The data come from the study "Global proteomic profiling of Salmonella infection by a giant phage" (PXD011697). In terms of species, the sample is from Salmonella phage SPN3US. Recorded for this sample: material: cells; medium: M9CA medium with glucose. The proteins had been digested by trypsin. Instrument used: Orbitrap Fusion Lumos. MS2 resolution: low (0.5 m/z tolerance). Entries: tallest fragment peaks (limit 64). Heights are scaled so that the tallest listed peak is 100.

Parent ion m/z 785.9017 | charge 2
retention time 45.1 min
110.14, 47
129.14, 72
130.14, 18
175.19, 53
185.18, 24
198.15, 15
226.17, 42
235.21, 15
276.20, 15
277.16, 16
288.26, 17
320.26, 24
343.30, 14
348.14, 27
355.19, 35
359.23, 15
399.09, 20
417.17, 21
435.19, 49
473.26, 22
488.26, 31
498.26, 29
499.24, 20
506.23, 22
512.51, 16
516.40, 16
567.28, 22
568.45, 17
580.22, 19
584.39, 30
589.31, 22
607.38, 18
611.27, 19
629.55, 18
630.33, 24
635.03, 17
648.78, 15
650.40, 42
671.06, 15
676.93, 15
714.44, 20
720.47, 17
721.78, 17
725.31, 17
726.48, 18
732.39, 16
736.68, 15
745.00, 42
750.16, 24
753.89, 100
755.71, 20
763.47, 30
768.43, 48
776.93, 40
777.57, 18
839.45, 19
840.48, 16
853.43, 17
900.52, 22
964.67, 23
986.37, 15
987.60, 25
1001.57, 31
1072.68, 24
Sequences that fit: {"LN[Ammonia-loss]HSATHLM[Oxidation]HAALR": "leaning"}
Explained peaks:
110.14, 47 immonium H
129.14, 72 ?
130.14, 18 ?
175.19, 53 y1
185.18, 24 ?
198.15, 15 ?
226.17, 42 ?
235.21, 15 ?
276.20, 15 ?
277.16, 16 ?
288.26, 17 y2
320.26, 24 a3
343.30, 14 ?
348.14, 27 b3
355.19, 35 ?
359.23, 15 y3
399.09, 20 ?
417.17, 21 b4-H2O
435.19, 49 b4
473.26, 22 ?
488.26, 31 b5-H2O
498.26, 29 ?
499.24, 20 ?
506.23, 22 b5
512.51, 16 ?
516.40, 16 ?
567.28, 22 y5
568.45, 17 ?
580.22, 19 ?
584.39, 30 ?
589.31, 22 b6-H2O
607.38, 18 b6
611.27, 19 ?
629.55, 18 ?
630.33, 24 ?
635.03, 17 ?
648.78, 15 ?
650.40, 42 ?
671.06, 15 ?
676.93, 15 ?
714.44, 20 y6
720.47, 17 ?
721.78, 17 ?
725.31, 17 ?
726.48, 18 b7-H2O
732.39, 16 ?
736.68, 15 ?
745.00, 42 ?
750.16, 24 ?
753.89, 100 ?
755.71, 20 ?
763.47, 30 ?
768.43, 48 ?
776.93, 40 p-H2O++
777.57, 18 ?
839.45, 19 b8-H2O
840.48, 16 ?
853.43, 17 ?
900.52, 22 ?
964.67, 23 y8
986.37, 15 ?
987.60, 25 ?
1001.57, 31 ?
1072.68, 24 ?